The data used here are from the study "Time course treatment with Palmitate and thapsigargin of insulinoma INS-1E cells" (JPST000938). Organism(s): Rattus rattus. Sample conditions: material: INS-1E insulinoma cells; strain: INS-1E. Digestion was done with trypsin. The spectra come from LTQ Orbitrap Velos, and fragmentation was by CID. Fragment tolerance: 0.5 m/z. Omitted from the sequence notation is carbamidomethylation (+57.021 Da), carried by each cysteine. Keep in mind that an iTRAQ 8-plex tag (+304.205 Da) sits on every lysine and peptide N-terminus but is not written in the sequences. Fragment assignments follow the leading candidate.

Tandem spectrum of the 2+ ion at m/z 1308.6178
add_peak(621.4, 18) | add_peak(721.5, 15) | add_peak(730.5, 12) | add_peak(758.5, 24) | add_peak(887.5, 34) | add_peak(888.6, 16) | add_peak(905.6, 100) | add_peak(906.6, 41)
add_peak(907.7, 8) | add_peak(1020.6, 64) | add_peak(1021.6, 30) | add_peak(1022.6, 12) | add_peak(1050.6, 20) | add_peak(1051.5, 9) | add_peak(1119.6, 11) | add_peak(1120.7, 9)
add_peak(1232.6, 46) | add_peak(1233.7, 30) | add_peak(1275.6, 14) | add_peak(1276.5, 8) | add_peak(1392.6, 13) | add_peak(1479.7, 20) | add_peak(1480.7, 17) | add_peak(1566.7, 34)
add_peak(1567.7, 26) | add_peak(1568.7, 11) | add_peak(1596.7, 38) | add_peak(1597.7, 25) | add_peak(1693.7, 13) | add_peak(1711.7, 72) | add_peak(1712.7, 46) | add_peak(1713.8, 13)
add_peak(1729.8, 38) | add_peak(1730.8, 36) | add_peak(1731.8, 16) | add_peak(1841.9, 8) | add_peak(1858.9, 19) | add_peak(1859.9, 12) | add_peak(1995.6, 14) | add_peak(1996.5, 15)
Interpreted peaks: 721.5 -> y6; 905.6 -> y8 +AI; 1020.6 -> y9 +D; 1232.6 -> y11 +PD; 1392.6 -> y12 +C; 1479.7 -> y13 +S; 1566.7 -> y14 +S; 1729.8 -> y15 +Y; 1858.9 -> y16 +E; 621.4 -> b4; 758.5 -> b5 +H; 887.5 -> b6 +E; 1050.6 -> b7 +Y; 1596.7 -> b12; 1711.7 -> b13 +D; 1841.9 -> y16-NH3; 1119.6 -> b8-H2O; 1693.7 -> b13-H2O; 730.5 -> a5; 906.6 -> y8 13C; 1021.6 -> y9 13C; 1051.5 -> b7 13C; 1120.7 -> b8-H2O 13C; 1233.7 -> y11 13C; 1480.7 -> y13 13C; 1567.7 -> y14 13C; 1597.7 -> b12 13C; 1712.7 -> b13 13C; 1730.8 -> y15 13C; 1859.9 -> y16 13C
Possible identities:
* SGTAHEYSSCPDDAIFQSLAR, 0.99
Calculated monoisotopic mass: 2615.2229 Da | Backbone bonds with an ion: 10 of 20 | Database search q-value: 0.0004 | From protein: Carboxypeptidase E (Cpe, P15087) | Residues: 263-283